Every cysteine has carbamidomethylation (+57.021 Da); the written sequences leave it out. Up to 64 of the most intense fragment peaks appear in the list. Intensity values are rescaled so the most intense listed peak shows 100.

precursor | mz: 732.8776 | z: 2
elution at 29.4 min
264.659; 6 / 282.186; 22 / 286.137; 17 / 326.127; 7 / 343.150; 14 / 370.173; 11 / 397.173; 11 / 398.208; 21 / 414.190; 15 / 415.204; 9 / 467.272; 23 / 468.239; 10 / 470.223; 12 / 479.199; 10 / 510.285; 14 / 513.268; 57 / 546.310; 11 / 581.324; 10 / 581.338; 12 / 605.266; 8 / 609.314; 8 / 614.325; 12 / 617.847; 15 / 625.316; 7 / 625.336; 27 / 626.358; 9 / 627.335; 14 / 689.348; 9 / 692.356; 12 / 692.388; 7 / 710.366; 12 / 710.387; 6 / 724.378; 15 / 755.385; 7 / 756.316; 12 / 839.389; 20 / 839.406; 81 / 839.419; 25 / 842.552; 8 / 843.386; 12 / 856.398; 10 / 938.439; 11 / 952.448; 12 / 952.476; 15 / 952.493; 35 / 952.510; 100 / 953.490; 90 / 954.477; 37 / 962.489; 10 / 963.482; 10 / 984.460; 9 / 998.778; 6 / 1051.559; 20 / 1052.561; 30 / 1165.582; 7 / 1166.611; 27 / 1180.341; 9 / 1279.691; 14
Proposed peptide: ADLNVLEEALSYK - 99%
Modifications: none; Calculated monoisotopic mass: 1463.7508 Da; Precursor error: -6.9 ppm; Share of listed intensity explained: 26%; Order taken from the database: A1-L3, L10-K13
Fragment assignments: b4-NH3+ 397.17, b4+ 414.19, y8-NH3++ 468.24, y4+ 510.29, b5+ 513.27, y5+ 581.32, b6-NH3+ 609.31, b6+ 626.36, y6-H2O+ 692.36, y6+ 710.37, p-NH3++ 724.38, b7+ 755.39, y7+ 839.42, b9-NH3+ 938.44, y8+ 952.49, y9+ 1051.56, y10+ 1165.58

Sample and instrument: The sample comes from Caulobacter vibrioides. Experimental condition: material: whole cells (total protein fraction). Proteins were digested with trypsin. Acquired on timsTOF Pro.